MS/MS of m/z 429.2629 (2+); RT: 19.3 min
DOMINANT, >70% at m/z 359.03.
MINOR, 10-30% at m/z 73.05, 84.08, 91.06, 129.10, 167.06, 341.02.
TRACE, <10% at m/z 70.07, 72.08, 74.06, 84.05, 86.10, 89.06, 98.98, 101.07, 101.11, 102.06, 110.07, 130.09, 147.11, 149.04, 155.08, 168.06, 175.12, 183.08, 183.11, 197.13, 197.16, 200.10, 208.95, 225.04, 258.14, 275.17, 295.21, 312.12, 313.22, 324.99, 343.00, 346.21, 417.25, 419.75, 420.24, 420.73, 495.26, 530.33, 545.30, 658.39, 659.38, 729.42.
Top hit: KAIPSSVR - fairly high, 90%
Molecular formula: C37H68N12O11; Monoisotopic mass: 856.5131 Da; Error: -2.1 ppm; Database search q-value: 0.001; Protein: Disks large-associated protein 5 (DLGAP5, Q15398); Protein's organism: Homo sapiens; Observed mass: 856.511 Da
Ion assignments:
84.08: immonium K-NH3
86.10: immonium L/I
545.30: y5
70.07: immonium P
175.12: y1
72.08: immonium V
101.11: a1
729.42: y7
313.22: b3
183.11: b2-NH3
658.39: y6
197.13: b4-NH3++
295.21: b3-H2O

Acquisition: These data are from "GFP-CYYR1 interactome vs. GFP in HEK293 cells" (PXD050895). In terms of species, the sample is from Homo sapiens. The sample: strain: HEK293; material: cell lysate; extract: GFP-Trap affinity pull-down. Digestion: trypsin. Recorded with HCD fragmentation (instrument: Q Exactive HF-X).